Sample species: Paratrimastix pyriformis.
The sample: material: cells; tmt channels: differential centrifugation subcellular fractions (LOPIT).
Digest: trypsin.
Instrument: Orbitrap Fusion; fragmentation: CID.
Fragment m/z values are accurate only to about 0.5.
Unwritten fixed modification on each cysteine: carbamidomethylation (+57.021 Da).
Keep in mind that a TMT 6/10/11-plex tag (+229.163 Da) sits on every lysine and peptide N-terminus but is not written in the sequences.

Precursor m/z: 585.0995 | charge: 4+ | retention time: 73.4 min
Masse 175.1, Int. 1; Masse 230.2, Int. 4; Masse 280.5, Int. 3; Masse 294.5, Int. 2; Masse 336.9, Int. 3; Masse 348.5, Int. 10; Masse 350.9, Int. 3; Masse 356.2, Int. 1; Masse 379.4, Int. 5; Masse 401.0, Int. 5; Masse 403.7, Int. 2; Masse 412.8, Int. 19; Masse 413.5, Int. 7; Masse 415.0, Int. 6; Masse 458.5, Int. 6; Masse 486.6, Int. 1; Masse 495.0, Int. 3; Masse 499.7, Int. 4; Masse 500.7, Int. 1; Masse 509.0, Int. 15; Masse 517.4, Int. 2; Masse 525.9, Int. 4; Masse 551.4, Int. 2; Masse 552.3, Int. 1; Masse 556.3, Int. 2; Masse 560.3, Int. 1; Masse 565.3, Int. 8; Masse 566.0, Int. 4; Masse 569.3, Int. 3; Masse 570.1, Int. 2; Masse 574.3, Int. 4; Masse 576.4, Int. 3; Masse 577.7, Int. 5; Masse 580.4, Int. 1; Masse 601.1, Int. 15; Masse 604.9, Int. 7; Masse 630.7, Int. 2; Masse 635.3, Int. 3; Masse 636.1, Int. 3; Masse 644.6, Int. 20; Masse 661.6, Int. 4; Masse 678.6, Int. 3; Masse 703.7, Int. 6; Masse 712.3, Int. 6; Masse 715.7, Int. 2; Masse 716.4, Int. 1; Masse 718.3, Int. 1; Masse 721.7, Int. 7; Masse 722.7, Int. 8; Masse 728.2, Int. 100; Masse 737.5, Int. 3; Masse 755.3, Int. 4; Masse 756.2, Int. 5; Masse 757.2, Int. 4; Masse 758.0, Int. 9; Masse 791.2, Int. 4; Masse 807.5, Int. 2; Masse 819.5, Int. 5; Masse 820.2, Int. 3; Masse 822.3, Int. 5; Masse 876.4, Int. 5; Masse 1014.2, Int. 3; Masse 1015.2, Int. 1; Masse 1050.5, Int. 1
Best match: KLGASTIASPEEYKR (0.99)
Modifications: only the fixed ones; Error: +0.7 ppm; Bond coverage: 9 of 14; Source protein: Ankyrin repeat protein (PAPYR_10338, A0ABQ8U654); Location: 87-101; Observed mass: 2336.369 Da
Ion assignments:
- 348.5: y3 2+
- 412.8: y4 2+
- 415.0: b4 2+
- 509.0: b6 2+
- 565.3: b7 2+
- 569.3: y7 2+
- 601.1: b8 2+
- 604.9: y8 2+
- 644.6: b9 2+
- 661.6: y9 2+
- 755.3: y11 2+
- 791.2: y12 2+
- 819.5: y13 2+